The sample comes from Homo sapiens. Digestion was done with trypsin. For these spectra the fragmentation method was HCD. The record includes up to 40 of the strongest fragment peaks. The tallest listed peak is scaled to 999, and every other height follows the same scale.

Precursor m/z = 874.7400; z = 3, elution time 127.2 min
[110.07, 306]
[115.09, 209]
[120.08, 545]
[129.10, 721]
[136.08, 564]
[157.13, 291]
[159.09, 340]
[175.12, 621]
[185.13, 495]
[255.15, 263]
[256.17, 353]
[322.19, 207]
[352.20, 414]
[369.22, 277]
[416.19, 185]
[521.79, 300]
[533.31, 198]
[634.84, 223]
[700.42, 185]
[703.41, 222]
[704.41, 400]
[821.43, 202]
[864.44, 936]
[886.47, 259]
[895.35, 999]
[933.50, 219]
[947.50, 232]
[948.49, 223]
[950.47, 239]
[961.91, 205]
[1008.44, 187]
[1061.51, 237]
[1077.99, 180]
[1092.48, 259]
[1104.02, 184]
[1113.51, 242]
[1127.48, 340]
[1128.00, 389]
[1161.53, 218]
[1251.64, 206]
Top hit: SGRDSGYGDIWC(+57.02)PERGEFLAPPR
Confidence in the match: 0.99
Mods: carbamidomethylation on C12 | Calculated monoisotopic mass: 2621.2081 Da | Mass error: -3.8 ppm | Explained intensity: 61% | Backbone bonds with an ion: 11 of 22 | Source protein: LIM domain only protein 7 (LMO7, Q8WWI1) | Position in protein: 217-239
What each peak is:
120.08  immonium F
136.08  immonium Y
157.13  int LA-CO
159.09  immonium W
175.12  y1
185.13  int LA
255.15  y2-NH3
352.20  y3-NH3
369.22  y3
416.19  b4
521.79  y9++
634.84  y11++
700.42  y6
864.44  y14++
886.47  y8
895.35  b9
950.47  y16++
961.91  b17++
1008.44  b10
1104.02  y19++
1161.53  y20++
1251.64  y11-NH3